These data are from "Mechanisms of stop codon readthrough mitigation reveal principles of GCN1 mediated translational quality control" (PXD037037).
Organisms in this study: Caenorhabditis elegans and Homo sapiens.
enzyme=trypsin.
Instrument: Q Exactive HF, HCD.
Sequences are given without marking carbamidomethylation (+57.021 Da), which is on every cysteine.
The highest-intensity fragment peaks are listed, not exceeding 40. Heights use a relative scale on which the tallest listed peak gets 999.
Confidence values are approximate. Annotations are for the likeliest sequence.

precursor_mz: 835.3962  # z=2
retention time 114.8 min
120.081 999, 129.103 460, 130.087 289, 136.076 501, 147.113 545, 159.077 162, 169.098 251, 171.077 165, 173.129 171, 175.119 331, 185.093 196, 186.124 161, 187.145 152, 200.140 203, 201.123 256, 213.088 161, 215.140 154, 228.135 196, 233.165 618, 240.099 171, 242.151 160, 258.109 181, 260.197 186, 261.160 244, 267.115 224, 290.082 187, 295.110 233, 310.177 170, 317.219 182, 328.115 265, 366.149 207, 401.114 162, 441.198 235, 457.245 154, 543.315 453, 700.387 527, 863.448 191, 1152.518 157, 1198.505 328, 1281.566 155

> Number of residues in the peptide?
13 residues in total.

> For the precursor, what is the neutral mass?
A neutral mass of 1668.778 Da follows from (m/z − 1.00728) × 2.

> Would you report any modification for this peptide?
The answer is no.

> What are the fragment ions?
y1+ (147.113), y2+ (260.197), y6+ (700.387), y7+ (863.448), y9+ (1152.518), y10+ (1281.566), b2+ (261.160), y1-H2O+ (129.103), y1-NH3+ (130.087), a2+ (233.165), int. PD-CO (185.093), int. PD (213.088), int. QE-H2O (240.099), int. LQ (242.151), int. QE (258.109), int. EC (290.082), int. PDD (328.115), int. PDDI (441.198), imm(F) (120.081), imm(Y) (136.076)

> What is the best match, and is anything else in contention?
FLQECEYPDDIIK (very strong, 99%)

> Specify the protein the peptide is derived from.
Uncharacterized protein T20B12.3 (T20B12.3, P41843, Caenorhabditis elegans), residues 54 to 66.

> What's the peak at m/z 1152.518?
The m/z 1152.518 peak is y9+, meaning the last 9 residues (CEYPDDIIK), charge 1+.

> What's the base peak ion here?
The identity of the m/z 120.081 peak is imm(F): the immonium ion of phenylalanine.

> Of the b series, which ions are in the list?
b2.